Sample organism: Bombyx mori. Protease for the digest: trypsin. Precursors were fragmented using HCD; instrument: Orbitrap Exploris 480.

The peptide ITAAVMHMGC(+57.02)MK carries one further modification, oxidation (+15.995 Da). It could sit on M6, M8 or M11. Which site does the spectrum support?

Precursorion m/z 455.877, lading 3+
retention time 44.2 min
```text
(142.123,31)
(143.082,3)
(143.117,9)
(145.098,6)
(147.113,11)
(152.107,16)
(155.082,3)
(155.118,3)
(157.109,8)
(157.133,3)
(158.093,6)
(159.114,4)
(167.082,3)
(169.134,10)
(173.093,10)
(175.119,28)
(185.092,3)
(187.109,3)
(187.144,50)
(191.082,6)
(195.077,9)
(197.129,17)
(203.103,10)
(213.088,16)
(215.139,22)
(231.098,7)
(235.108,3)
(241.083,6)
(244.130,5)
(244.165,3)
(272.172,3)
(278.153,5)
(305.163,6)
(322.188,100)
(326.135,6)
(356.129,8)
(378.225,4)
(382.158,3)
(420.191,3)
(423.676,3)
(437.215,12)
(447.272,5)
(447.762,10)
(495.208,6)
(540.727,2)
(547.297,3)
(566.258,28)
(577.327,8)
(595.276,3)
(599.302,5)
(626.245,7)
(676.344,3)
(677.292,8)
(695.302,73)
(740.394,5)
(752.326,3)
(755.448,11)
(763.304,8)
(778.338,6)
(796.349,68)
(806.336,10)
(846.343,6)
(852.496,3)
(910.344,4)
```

Putting the modification on M6 matches y6++ at 382.158, y5 at 626.245 and y6 at 763.304; putting it on M8 does not. Checked against y4 at 495.208, y5 at 626.245 and y6 at 763.304: M6 fits, no fit for M11. Result: site M6, ITAAVM(+15.99)HMGC(+57.02)MK.

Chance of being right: 0.99
Ions assigned:
mz,ion
147.113,y1
278.153,y2
495.208,y4
626.245,y5
763.304,y6
382.158,y6++
910.344,y7
540.727,y9++
215.139,b2
846.343,y7-CH4SO
197.129,b2-H2O
187.144,a2